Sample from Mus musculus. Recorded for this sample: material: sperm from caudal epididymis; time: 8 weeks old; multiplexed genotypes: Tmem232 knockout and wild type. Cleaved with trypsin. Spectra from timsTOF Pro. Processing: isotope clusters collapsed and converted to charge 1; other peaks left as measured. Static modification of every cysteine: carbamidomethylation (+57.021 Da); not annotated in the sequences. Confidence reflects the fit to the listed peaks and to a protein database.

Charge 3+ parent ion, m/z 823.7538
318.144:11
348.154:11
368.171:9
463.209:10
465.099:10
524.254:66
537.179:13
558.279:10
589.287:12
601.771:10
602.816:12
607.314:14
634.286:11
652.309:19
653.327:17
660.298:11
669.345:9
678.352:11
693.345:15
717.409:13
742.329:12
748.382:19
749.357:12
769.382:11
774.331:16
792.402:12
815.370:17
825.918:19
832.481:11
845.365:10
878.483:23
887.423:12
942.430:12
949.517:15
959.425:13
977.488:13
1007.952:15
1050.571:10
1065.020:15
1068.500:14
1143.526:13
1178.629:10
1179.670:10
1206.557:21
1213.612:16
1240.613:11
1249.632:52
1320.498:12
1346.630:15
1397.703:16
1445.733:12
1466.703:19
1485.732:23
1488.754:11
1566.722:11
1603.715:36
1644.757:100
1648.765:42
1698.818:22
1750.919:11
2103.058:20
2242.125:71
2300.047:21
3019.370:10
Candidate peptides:
- VQPYSGSPANLAAYTALLQPHDR (90%)
Mods: none
Theoretical neutral mass: 2468.2448 Da
Matched intensity: 27%
Cleavages seen: 10 of 22
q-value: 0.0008
Protein: Serine hydroxymethyltransferase, mitochondrial (Shmt2, Q9CZN7)
Taxon: Mus musculus
Measured neutral mass: 2468.240 Da
Cleavage: one end was not made by the enzyme
Peak identities:
  2242.125 y21
  524.254 y4
  878.483 y7
  748.382 y6-NH3
  652.309 y5
  1213.612 y10
  949.517 y8
  607.314 y10++
  887.423 b9
  348.154 PYS internal
  318.144 y5-NH3++
  678.352 y12++
  1750.919 y16
  1050.571 y9
  669.345 y12-H2O++